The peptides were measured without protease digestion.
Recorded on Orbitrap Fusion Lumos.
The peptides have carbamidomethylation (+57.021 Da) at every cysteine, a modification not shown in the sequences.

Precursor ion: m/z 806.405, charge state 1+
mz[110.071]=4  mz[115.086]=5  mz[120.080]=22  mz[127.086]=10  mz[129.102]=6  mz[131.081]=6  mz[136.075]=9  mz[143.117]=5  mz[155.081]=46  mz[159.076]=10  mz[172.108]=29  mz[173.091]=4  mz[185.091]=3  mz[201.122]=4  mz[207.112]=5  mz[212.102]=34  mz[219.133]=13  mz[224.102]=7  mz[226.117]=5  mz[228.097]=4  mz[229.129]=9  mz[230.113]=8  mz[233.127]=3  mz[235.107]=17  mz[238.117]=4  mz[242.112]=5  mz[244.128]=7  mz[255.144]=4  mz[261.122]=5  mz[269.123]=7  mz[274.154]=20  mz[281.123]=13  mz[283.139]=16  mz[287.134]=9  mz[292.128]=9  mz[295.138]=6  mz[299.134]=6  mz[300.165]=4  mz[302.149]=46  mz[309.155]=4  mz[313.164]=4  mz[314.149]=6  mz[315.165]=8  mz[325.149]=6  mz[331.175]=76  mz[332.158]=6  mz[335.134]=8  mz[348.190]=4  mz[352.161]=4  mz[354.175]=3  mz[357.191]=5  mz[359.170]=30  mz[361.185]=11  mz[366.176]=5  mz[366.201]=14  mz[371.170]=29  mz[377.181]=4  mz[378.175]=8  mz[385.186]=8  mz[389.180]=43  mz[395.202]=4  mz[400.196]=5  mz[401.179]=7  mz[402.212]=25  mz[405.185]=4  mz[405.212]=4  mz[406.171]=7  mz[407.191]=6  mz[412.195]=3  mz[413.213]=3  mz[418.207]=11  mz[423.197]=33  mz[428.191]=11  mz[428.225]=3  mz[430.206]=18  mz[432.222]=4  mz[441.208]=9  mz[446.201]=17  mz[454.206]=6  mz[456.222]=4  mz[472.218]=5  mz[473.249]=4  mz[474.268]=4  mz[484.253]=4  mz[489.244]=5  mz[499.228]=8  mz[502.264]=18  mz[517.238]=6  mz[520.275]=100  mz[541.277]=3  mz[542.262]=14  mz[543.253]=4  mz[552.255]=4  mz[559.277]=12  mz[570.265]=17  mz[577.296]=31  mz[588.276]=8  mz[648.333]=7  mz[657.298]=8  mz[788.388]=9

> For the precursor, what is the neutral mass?
With 1.00728 as the proton mass, (m/z − 1.00728) × 1 = 805.398 Da.

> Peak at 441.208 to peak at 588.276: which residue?
A gap of 147.068 fits phenylalanine (F), residue mass 147.068.

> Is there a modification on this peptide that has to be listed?
No modifications to list.

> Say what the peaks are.
120.08 → Imm-F
131.08 → a2
159.08 → b2
201.12 → y2-18
212.10 → internal GPG
219.13 → y2
226.12 → internal AGP
230.11 → b3
269.12 → b4-18
283.14 → internal AGPG
287.13 → b4
292.13 → internal GFS
302.15 → internal PGF
348.19 → y3-18
359.17 → internal GPGF
366.18 → b5-18
366.20 → y3
389.18 → internal PGFS
405.21 → y4-18
413.21 → a6
423.20 → b6-18
441.21 → b6
502.26 → y5-18
520.28 → y5
570.27 → b7-18
577.30 → y6
588.28 → b7
648.33 → y7
657.30 → b8-18
788.39 → prec-18

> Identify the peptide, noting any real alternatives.
SAAGPGFSL
Estimated confidence: firm

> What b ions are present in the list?
b2, b3, b4, b6 and b7.

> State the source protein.
Cyclin-dependent kinase 11A (CDK11A, Q9UQ88, Homo sapiens), residues 773 to 781; it is shared, with other genes numbering 1.

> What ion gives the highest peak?
The peak at m/z 520.275 is y5: the last 5 residues (PGFSL), charge 1+.